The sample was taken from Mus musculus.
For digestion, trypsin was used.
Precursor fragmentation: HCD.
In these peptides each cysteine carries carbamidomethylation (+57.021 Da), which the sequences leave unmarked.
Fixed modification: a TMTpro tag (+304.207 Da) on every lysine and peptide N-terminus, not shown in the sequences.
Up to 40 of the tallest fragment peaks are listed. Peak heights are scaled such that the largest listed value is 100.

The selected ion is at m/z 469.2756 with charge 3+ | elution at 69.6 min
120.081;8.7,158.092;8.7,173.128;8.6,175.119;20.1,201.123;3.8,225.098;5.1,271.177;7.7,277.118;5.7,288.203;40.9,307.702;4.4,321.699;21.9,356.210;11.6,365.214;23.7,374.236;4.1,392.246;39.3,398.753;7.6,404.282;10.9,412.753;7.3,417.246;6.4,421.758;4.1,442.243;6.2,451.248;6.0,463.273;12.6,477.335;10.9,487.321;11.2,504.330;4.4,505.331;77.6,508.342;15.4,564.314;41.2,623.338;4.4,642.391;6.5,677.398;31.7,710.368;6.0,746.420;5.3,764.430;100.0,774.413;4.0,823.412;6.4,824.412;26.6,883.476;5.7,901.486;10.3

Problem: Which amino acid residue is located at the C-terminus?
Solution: Arginine, i.e. R.

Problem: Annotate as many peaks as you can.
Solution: 175.12 -> y1 +R | 288.20 -> y2 +L | 417.25 -> y3 +E | 564.31 -> y4 +F | 677.40 -> y5 +L | 764.43 -> y6 +S | 901.49 -> y7 +H | 451.25 -> y7^2 | 392.25 -> b1 +S | 505.33 -> b2 +L | 642.39 -> b3 +H | 321.70 -> b3^2 | 365.21 -> b4^2 +S | 421.76 -> b5^2 +L | 158.09 -> y1-17 | 271.18 -> y2-17 | 746.42 -> y6-18 | 883.48 -> y7-18 | 442.24 -> y7-18^2 | 487.32 -> b2-18 | 356.21 -> b4-18^2 | 412.75 -> b5-18^2 | 477.34 -> a2 | 463.27 -> precursor-18^3 | 173.13 -> int(SL-28) | 201.12 -> int(SL) | 225.10 -> int(HS) | 277.12 -> int(FE) | 120.08 -> imm. F

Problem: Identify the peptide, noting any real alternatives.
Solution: SLHSLFELR
Estimated confidence: 0.99

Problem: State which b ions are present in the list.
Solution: b1, b2, b3, b4 and b5.

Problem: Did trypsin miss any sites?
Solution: Missed cleavages: none.

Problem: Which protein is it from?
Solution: Sodium-driven chloride bicarbonate exchanger (Slc4a10, Q5DTL9), residues 163 to 171; number of other genes with the same peptide: 4.

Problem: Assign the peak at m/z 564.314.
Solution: The identity of the m/z 564.314 peak is y4: the last 4 residues (FELR), charge 1+.